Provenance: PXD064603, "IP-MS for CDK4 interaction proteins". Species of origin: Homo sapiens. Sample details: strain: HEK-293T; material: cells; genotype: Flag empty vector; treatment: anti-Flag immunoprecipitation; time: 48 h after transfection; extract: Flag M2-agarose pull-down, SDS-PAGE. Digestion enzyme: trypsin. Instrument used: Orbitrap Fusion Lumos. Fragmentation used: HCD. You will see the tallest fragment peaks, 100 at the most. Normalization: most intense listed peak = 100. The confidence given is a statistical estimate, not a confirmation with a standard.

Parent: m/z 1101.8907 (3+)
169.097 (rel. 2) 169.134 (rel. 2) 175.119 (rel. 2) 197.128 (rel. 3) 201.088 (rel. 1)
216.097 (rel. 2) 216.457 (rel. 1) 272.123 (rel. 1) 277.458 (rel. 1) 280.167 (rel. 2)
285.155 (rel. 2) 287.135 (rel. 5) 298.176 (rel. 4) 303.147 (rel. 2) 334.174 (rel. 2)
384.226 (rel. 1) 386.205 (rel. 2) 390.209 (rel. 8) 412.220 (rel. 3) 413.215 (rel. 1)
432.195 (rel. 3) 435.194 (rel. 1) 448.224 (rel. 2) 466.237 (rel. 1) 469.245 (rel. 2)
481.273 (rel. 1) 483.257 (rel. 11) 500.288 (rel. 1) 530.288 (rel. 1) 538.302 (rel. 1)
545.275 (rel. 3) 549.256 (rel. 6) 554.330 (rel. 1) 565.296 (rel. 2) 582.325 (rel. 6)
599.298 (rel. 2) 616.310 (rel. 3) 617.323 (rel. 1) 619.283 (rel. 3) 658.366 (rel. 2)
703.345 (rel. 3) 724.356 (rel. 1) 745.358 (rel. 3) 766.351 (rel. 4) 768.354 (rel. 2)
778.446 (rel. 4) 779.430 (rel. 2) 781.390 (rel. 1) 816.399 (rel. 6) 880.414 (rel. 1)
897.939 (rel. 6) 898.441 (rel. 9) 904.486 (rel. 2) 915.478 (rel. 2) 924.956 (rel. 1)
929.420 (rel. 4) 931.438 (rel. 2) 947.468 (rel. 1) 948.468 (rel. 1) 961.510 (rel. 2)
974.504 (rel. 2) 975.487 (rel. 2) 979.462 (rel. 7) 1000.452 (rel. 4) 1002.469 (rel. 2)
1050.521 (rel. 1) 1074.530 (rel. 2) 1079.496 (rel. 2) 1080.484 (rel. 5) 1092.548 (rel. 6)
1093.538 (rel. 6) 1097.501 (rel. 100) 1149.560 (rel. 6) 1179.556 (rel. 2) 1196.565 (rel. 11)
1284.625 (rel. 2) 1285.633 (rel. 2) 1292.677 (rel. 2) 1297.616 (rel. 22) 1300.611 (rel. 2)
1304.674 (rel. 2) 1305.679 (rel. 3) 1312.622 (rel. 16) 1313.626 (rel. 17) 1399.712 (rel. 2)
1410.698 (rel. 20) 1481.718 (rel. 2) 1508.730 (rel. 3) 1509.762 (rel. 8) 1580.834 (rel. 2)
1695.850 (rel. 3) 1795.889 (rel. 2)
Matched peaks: 175.12 is y1, 390.21 is y3, 619.28 is y5, 766.35 is y6, 929.42 is y7, 1000.45 is y8, 1097.50 is y9, 549.26 is y9(2+), 1196.57 is y10, 1297.62 is y11, 1410.70 is y12, 1509.76 is y13, 1580.83 is y14, 1795.89 is y16, 898.44 is y16(2+), 303.15 is b2, 432.20 is b3, 545.28 is b4, 616.31 is b5, 745.36 is b6, 816.40 is b7, 979.46 is b8, 1092.55 is b9, 1149.56 is b10, 1312.62 is b11, 1508.73 is b13, 897.94 is b16(2+), 947.47 is b17(2+), 1079.50 is y9-18, 1080.48 is y9-17, 1179.56 is y10-17, 1074.53 is b9-18, 1284.63 is a11, 169.10 is internal PA, 169.13 is internal PV-28, 197.13 is internal PV, 201.09 is internal AE, 216.10 is internal TN, 272.12 is internal AEA, 280.17 is internal PVT-18, 285.16 is internal NAV, 287.14 is internal TNA, 298.18 is internal PVT, 334.17 is internal YLG, 386.21 is internal VTNA, 412.22 is internal PVTN, 483.26 is internal PVTNA, 582.33 is internal PVTNAV, 1285.63 is a11 M+1, 1313.63 is b11 M+1
Matches:
#1 [Carbamyl]-MKEIAEAYLGYPVTNAVITVPAYFNDSQR (more likely than not)
#2 MK[Carbamyl]EIAEAYLGYPVTNAVITVPAYFNDSQR (less likely)
The doubt is over which residue is modified.
Protein: Heat shock 70 kDa protein 1A (HSPA1A, P0DMV8)
Position in protein: 127-155
Organism: Homo sapiens